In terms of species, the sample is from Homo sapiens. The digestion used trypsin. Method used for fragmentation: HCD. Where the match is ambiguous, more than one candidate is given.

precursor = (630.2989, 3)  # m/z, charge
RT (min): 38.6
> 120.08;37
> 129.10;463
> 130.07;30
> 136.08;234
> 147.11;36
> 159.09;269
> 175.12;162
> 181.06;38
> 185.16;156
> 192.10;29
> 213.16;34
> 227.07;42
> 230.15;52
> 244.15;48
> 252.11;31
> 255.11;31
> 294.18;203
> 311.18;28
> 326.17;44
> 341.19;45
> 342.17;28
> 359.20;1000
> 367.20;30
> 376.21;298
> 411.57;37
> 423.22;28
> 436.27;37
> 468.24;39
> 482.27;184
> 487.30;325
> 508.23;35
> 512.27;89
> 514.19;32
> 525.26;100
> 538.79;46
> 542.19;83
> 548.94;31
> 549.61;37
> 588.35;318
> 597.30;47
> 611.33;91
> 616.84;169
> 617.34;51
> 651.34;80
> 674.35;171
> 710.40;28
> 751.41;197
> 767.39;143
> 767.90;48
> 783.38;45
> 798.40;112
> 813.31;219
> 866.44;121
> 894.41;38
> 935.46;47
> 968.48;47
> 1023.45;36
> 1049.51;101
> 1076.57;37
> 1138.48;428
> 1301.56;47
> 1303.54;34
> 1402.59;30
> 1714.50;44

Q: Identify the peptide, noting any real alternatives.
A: [Gln->pyro-Glu]-QDEWDRPLDYTKPSR - near certain

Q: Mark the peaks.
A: 359.20 y3 | 1138.48 b9 | 487.30 y4 | 588.35 y5 | 376.21 y6++ | 159.09 immonium W | 136.08 immonium Y | 813.31 b6 | 751.41 y6 | 482.27 internal DRPL | 674.35 y11++ | 616.84 y10++ | 175.12 y1 | 767.39 y12++ | 866.44 y7 | 542.19 b4 | 230.15 internal TK | 244.15 y4++ | 538.79 y9++ | 341.19 y3-H2O | 326.17 internal PLD | 227.07 b2 | 1076.57 y9 | 1023.45 b8 | 514.19 a4 | 1402.59 b11 | 367.20 y6-H2O++ | 342.17 y3-NH3

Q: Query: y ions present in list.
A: y1, y3, y4, y5, y6, y7, y9, y10, y11 and y12.

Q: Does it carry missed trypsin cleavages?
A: The peptide contains none.

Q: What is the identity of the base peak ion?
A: mz=359.20; ion=y3; description=the last 3 residues (PSR), charge 1+

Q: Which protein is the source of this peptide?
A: Myelin transcription factor 1 (MYT1, Q01538), residues 725 to 739.